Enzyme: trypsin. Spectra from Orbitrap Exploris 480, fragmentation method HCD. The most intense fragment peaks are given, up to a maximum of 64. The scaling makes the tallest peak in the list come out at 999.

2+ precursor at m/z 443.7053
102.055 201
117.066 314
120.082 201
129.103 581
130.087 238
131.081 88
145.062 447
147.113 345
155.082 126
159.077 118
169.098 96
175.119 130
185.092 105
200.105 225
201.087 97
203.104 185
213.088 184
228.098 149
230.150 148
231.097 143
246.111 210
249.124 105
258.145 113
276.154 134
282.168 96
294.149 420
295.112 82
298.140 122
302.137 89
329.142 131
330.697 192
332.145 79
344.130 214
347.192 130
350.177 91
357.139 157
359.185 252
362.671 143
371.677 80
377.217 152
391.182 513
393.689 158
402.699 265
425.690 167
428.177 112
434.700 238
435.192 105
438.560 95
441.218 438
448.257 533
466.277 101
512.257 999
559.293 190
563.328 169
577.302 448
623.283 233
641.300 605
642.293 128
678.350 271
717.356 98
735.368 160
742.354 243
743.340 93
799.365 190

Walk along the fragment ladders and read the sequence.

Neutral precursor mass: 885.396 Da, from m/z 443.7053 at charge 2+.

y ions: C-terminus first, starting mass water plus a proton (19.018):
y1 147.113: +128.095 = K
y2 294.149: +147.036 = M(+15.99)
y3 441.218: +147.069 = F
y4 512.257: +71.039 = A
y5 641.300: +129.043 = E
y6 742.354: +101.054 = T
y7 799.365: +57.011 = G
Last y ion to MH+: 87.04 = S

b series (read from the N-terminus; start 1.007, a proton):
b2 145.062: +144.055 = a gap that may be G + S (this step gives no order)
b3 246.111: +101.049 = T

So the match is SGTEAFM[+15.9949]K, and its mass works out to 885.390 Da.

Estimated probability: 99%
Labelled peaks:
mz,ion
512.257,y4
641.300,y5
129.103,y1-H2O
448.257,y4-CH4SO
391.182,y7-H2O 2+
577.302,y5-CH4SO
145.062,b2
441.218,y3
294.149,y2
147.113,y1
117.066,a2
678.350,y6-CH4SO
742.354,y6
434.700,precursor-H2O 2+
130.087,y1-NH3
623.283,y5-H2O
246.111,b3
102.055,immonium E
120.082,immonium F
799.365,y7
203.104,internal TE-CO
213.088,internal TE-H2O
735.368,y7-CH4SO
357.139,b4-H2O
228.098,b3-H2O
230.150,y2-CH4SO
231.097,internal TE
362.671,y6-H2O 2+
159.077,internal GT
428.177,b5-H2O
435.192,precursor-NH3 2+
201.087,internal EA
302.137,internal TEA
131.081,internal GT-CO
295.112,internal FM[+15.9949]
371.677,y6 2+